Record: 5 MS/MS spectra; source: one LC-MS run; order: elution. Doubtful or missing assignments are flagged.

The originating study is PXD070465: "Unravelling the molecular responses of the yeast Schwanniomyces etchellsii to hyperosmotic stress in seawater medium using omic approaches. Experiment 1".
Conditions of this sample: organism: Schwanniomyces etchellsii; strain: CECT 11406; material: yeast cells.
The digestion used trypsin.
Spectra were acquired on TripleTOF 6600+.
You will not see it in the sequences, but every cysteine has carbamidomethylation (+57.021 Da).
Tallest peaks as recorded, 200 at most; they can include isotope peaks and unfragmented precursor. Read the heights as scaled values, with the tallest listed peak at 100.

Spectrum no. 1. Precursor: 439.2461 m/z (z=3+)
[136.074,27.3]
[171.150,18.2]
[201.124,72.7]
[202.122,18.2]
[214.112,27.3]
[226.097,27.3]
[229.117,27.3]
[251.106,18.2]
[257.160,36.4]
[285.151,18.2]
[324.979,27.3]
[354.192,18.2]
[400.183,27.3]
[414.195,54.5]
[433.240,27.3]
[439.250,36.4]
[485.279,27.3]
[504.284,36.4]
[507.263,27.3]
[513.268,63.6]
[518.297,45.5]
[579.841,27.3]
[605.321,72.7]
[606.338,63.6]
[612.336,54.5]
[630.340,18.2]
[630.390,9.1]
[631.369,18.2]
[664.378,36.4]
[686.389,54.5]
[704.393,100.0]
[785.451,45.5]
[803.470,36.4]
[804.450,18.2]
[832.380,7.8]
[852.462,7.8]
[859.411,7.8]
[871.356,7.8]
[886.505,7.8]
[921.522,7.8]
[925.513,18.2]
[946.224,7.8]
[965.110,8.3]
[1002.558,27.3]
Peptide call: DIAGGVVVTNVSGK - high
Calculated mass: 1314.7143 Da
Residues whose order the peaks leave open: D1-I2, A3-G5, N10-K14
Peak identities: 201.124 is a2 | 229.117 is b2 | 414.195 is b5 | 433.240 is precursor-H2O^3+ | 504.284 is y5 | 513.268 is b6 | 605.321 is y6 | 612.336 is b7 | 686.389 is y7-H2O | 704.393 is y7 | 785.451 is y8-H2O | 803.470 is y8

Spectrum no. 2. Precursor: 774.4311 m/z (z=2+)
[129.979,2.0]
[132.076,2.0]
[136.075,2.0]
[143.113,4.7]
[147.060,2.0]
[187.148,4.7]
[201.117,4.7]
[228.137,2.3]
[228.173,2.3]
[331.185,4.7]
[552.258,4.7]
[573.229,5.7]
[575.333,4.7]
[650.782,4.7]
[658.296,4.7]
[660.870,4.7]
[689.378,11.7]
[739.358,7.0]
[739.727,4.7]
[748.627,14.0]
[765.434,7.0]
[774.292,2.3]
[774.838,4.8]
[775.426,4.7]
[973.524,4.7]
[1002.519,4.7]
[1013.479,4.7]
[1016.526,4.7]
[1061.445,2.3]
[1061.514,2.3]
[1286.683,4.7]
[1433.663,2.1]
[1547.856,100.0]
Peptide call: GLGPLHLNQSISSPK - low
Peak identities: 228.137 is b3 | 575.333 is b6 | 660.870 is y12^2+ | 689.378 is y13^2+ | 765.434 is precursor-H2O^2+ | 973.524 is y9 | 1286.683 is b13-H2O | 1547.856 is precursor

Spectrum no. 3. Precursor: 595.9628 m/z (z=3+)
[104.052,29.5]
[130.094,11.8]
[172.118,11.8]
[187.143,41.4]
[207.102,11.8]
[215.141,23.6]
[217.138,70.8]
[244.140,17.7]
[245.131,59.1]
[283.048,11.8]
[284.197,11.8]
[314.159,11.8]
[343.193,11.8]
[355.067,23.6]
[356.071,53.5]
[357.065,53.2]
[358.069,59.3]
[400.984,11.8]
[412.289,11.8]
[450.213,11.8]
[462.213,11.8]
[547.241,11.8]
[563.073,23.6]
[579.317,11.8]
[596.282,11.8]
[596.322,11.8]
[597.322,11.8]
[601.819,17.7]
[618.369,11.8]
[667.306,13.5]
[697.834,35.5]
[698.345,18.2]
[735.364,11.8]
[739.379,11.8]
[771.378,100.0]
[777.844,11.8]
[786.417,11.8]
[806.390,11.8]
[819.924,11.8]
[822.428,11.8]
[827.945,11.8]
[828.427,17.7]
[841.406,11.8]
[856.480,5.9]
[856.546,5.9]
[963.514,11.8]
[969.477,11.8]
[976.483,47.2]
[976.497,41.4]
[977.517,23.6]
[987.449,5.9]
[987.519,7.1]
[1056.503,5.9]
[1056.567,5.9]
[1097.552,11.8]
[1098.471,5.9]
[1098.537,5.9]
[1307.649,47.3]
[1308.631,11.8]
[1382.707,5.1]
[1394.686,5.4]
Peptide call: MLFSPLEQFKDKDTS - high
Calculated mass: 1784.8655 Da
Residues whose order the peaks leave open: M1-L2, P5-D11, K12-S15
Peak identities: 104.052 is immonium M | 217.138 is a2 | 245.131 is b2 | 450.213 is y4 | 547.241 is y5-H2O | 697.834 is y12^2+ | 771.378 is y13^2+ | 1307.649 is y11 | 1394.686 is y12

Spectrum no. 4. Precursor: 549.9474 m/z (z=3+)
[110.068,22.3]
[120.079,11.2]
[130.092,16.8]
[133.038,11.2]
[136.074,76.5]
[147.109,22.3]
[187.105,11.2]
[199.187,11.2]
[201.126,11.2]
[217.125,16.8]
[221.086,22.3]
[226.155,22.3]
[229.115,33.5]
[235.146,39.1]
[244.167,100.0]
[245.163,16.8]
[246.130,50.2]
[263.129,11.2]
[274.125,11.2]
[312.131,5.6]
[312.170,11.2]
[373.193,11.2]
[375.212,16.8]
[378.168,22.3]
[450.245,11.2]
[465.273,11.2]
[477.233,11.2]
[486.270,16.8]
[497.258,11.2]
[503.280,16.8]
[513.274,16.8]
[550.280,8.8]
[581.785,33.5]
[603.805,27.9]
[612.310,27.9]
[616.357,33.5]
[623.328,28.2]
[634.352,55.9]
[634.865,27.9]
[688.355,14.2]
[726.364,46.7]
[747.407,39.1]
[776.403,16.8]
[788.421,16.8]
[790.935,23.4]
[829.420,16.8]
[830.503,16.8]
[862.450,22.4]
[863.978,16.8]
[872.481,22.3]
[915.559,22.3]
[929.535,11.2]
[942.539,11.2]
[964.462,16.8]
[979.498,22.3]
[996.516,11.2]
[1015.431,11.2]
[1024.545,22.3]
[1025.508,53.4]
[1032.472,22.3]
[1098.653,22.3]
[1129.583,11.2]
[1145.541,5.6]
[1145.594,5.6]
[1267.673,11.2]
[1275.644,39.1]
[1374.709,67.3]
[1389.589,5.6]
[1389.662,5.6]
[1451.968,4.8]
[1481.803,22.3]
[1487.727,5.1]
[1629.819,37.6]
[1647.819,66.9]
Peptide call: CLVLHYDMLNELK - very high
Calculated mass: 1646.8160 Da
Residues whose order the peaks leave open: C1-L2, N10-K13
Peak identities: 110.068 is immonium H | 136.074 is immonium Y | 246.130 is a2 | 274.125 is b2 | 312.170 is b5^2+ | 373.193 is b3 | 486.270 is b4 | 503.280 is y4 | 581.785 is y9^2+ | 616.357 is y5 | 623.328 is b5 | 747.407 is y6 | 862.450 is y7 | 1025.508 is y8 | 1032.472 is b8 | 1145.541 is b9 | 1275.644 is y10 | 1374.709 is y11 | 1647.819 is precursor

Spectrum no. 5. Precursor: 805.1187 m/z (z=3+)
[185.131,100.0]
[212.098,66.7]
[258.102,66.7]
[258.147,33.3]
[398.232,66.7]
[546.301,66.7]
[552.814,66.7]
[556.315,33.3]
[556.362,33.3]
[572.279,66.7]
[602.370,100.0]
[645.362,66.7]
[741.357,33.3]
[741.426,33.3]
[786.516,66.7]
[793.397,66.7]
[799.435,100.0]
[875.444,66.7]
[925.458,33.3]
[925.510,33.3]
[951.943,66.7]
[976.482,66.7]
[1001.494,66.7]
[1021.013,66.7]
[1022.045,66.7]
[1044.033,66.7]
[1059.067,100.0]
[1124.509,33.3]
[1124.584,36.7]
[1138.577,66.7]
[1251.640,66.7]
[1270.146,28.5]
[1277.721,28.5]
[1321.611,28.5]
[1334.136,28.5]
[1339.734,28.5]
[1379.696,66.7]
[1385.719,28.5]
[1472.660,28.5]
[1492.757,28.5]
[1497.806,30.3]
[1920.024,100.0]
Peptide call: IAIPVGVAVTLGQSAIYDVEGGKR - high
Calculated mass: 2412.3377 Da
Residues whose order the peaks leave open: I1-A2, I3-V5, G6-T10, G12-D18, E20-R24
Peak identities: 185.131 is b2 | 546.301 is y5 | 645.362 is y6 | 799.435 is precursor-NH3^3+ | 1379.696 is y13 | 1492.757 is y14 | 1920.024 is y19